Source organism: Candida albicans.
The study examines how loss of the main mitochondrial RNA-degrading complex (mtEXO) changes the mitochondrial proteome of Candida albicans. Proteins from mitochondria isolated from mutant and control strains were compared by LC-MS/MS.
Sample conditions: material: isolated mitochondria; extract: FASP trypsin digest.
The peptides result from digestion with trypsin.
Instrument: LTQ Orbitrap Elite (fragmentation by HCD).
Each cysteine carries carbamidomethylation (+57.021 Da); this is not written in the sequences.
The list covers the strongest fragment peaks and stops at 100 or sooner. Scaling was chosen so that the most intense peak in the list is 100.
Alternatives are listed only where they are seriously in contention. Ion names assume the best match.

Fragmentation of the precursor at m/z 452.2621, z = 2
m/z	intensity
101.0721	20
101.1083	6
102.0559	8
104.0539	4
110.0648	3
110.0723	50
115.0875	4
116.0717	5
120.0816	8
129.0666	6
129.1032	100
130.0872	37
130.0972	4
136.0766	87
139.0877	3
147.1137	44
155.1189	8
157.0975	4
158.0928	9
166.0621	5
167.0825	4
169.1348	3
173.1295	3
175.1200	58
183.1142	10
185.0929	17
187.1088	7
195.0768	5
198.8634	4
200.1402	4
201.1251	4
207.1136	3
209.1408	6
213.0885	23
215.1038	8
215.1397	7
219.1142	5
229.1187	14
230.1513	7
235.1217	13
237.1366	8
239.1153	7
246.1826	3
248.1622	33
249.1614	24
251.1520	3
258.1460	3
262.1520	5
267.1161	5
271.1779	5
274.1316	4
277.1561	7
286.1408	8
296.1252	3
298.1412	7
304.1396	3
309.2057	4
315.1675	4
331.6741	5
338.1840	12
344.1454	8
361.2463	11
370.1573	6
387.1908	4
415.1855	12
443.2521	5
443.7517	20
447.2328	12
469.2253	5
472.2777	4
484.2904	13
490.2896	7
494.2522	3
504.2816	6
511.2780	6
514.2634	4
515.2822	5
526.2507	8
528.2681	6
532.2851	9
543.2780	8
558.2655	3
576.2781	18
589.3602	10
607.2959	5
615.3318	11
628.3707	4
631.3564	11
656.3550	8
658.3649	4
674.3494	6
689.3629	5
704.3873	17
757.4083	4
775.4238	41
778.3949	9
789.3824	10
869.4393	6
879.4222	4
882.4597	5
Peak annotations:
a(1)	101.1083
immonium E	102.0559
y(1)-H2O	129.1032
y(1)-NH3	130.0872
y(1)	147.1137
b(2)-NH3	183.1142
b(2)	200.1402
y(2)-H2O	230.1513
y(4)-NH3++	237.1366
y(2)	248.1622
int. ADV	286.1408
b(3)-NH3	298.1412
b(3)	315.1675
int. DVE	344.1454
y(3)	361.2463
int. ADVE	415.1855
precursor-H2O++	443.2521
precursor-NH3++	443.7517
y(4)-H2O	472.2777
y(4)	490.2896
a(5)	515.2822
b(5)-NH3	526.2507
b(5)	543.2780
y(5)	589.3602
y(6)	704.3873
b(7)	757.4083
y(7)	775.4238
Candidate sequences:
- KADVELTK, 99%
Theoretical neutral mass: 902.5073 Da
Precursor mass error: +2.6 ppm
Explained intensity: 39%
Cleavages seen: 7 of 7
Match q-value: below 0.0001
Protein's organism: Candida albicans
Measured neutral mass: 902.510 Da
Residues whose order the peaks leave open: none